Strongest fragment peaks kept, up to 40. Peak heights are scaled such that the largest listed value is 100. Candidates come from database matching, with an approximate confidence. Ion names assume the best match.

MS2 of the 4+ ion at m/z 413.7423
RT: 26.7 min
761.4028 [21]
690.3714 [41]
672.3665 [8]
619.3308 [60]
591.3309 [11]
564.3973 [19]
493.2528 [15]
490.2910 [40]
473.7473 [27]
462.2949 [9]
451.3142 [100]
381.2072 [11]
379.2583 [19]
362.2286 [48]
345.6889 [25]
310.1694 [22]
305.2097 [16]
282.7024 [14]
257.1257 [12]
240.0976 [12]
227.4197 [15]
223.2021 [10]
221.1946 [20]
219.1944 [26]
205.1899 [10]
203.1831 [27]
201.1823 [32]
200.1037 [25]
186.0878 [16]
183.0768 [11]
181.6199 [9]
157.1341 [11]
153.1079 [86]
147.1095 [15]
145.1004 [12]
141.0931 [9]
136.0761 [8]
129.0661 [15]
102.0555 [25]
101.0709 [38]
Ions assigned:
- 451.3142: y1
- 619.3308: b3
- 362.2286: b1
- 690.3714: b4
- 490.2910: b2
- 101.0709: immonium Q
- 102.0555: immonium E
- 761.4028: b5
- 564.3973: y2
- 305.2097: intact tag
- 282.7024: y2++
- 591.3309: a3
- 462.2949: a2
Hits:
  [iTRAQ8plex]-GQEAAQGAALK[iTRAQ8plex], probability 0.99
PTMs: an iTRAQ 8-plex tag on the N-terminus and an iTRAQ 8-plex tag on K11
Intensity explained: 46%
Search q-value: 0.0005

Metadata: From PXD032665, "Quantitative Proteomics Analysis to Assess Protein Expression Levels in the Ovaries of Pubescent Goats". Sample organism: Capra hircus. Experimental condition: strain: Anhui white goat; material: ovary; itraq mix: prepubertal and pubertal ovaries. Enzyme used for proteolysis: trypsin. Data acquired on Q Exactive HF.